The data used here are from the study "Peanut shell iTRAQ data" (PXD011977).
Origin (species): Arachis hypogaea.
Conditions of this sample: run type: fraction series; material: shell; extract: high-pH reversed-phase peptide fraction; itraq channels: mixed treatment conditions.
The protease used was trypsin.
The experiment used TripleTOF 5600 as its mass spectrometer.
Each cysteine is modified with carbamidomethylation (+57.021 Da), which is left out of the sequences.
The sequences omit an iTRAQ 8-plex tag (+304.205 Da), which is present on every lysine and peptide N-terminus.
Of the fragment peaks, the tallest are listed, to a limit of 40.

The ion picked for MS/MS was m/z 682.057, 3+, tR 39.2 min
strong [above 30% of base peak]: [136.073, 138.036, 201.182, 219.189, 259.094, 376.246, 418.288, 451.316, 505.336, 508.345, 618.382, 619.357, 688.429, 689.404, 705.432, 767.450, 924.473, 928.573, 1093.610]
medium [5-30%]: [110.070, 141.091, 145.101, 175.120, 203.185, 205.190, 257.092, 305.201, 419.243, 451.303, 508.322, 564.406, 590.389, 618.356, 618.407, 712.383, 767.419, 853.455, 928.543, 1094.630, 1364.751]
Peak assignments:
- y1 +K, 451.316
- y2 +G, 508.345
- y4 +MQ, 767.450
- b2 +LS, 505.336
- b3 +L, 618.407
- b4 +S, 705.432
- b8, 1093.610
- y3-H2O, 618.382
- b7-H2O, 928.543
Peptide candidates: {"LSLSPGSFLAMQGK": "near certain, 99%"}
PTMs: only the fixed ones; Chemical formula: C78[13C]14H154N22[15N]2O25S; Calculated monoisotopic mass: 2043.1648 Da; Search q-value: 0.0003; Measured neutral mass: 2043.149 Da; Order not shown by the fragments: L1-S2, P5-F8, L9-A10, M11-Q12